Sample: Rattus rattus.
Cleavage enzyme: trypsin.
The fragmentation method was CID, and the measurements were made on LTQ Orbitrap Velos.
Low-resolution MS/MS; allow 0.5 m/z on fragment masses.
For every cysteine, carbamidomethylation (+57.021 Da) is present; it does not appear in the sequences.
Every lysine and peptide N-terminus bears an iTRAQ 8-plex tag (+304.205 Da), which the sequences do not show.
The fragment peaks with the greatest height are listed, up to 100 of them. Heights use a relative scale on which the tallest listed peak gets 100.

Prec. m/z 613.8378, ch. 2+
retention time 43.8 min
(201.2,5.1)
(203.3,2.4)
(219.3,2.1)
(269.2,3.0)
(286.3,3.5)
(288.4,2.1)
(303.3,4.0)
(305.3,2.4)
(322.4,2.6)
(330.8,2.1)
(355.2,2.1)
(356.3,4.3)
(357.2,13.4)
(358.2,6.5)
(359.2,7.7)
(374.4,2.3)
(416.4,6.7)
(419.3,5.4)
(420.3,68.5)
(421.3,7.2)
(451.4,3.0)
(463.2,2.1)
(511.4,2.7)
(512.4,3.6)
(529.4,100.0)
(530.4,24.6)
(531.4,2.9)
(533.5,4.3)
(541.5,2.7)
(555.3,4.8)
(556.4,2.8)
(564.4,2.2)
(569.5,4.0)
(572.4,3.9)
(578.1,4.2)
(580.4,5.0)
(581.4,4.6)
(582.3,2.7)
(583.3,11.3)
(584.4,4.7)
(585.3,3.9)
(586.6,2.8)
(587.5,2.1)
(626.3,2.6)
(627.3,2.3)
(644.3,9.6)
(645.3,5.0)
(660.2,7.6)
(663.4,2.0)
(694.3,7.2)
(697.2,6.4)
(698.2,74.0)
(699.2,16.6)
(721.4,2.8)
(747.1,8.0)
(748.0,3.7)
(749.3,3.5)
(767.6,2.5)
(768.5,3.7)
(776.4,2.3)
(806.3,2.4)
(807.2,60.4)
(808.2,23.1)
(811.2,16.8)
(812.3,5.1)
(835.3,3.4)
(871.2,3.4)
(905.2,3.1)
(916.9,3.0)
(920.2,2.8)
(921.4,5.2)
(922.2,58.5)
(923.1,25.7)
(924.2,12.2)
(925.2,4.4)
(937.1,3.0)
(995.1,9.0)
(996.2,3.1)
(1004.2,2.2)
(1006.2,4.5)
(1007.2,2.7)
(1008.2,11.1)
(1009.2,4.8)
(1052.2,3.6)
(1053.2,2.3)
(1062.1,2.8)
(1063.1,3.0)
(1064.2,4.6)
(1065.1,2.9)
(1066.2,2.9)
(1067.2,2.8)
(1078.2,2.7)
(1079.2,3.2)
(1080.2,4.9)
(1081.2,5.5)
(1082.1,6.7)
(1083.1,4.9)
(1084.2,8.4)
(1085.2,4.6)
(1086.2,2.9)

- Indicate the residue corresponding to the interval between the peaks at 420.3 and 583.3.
  Spacing 163.0 -> tyrosine (Y), residue mass 163.1.

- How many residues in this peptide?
  Residues: 8.

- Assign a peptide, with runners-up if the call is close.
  {"DYDILAGR": 0.99}

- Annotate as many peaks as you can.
  420.3 -> b1, 421.3 -> b1 M+1, 529.4 -> y5, 530.4 -> y5 M+1, 555.3 -> a2, 583.3 -> b2, 584.4 -> b2 M+1, 626.3 -> y6-H2O, 644.3 -> y6, 645.3 -> y6 M+1, 698.2 -> b3, 699.2 -> b3 M+1, 807.2 -> y7, 808.2 -> y7 M+1, 811.2 -> b4, 812.3 -> b4 M+1

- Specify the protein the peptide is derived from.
  Teneurin transmembrane protein 3 (Tenm3, A0ABK0M886, Rattus norvegicus), residues 2377 to 2384.